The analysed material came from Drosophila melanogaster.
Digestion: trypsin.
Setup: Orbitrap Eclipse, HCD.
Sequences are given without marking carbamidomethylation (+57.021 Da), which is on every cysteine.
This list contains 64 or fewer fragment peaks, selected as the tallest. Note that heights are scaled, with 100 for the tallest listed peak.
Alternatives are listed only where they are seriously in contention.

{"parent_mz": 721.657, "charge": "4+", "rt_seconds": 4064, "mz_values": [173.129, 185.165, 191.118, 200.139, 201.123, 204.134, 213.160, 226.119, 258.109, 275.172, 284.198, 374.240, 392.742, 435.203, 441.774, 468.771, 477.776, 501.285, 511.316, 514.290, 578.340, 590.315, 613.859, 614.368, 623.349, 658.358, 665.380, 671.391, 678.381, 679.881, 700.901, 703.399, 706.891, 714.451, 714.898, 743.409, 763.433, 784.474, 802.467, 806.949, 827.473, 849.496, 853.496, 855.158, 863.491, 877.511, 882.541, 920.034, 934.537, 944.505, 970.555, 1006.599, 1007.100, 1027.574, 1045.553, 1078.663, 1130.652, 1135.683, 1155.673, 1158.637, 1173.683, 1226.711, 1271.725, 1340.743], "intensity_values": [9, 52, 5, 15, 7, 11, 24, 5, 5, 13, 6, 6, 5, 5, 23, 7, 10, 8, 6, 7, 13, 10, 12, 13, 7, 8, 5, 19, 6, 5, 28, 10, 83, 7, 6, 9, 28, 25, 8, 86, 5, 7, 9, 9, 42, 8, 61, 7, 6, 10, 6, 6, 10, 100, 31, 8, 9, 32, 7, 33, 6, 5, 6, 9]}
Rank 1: KLCVLGLCTLISLGEAKPQVLSEVAGK, 99%
Modified residues: only the fixed ones
Formula: C127H223N33O38S2
Share of listed intensity explained: 71%
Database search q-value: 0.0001
Source protein: GH01576p (msk, Q86NK4)
Taxon: Drosophila melanogaster
Measured neutral mass: 2882.599 Da
Annotation: 173.13 [internal IS-28] | 185.17 [internal VL-28] | 200.14 [internal AK] | 201.12 [internal IS] | 204.13 [y2] | 213.16 [internal VL] | 226.12 [internal PQ] | 258.11 [internal GEA] | 275.17 [y3] | 284.20 [internal LGL] | 374.24 [y4] | 392.74 [b7^2] | 501.29 [b4] | 514.29 [y10^2] | 578.34 [y11^2] | 590.32 [y6] | 613.86 [y12^2] | 614.37 [b5] | 671.39 [b6] | 678.38 [y13^2] | 679.88 [b12^2] | 703.40 [y7] | 706.89 [y14^2] | 763.43 [y15^2] | 784.47 [b7] | 802.47 [y8] | 806.95 [y16^2] | 863.49 [y17^2] | 920.03 [y18^2] | 944.51 [b8] | 970.56 [y19^2] | 1027.57 [y10] | 1045.55 [b9] | 1155.67 [y11] | 1158.64 [b10] | 1226.71 [y12] | 1271.73 [b11] | 1340.74 [b25^2]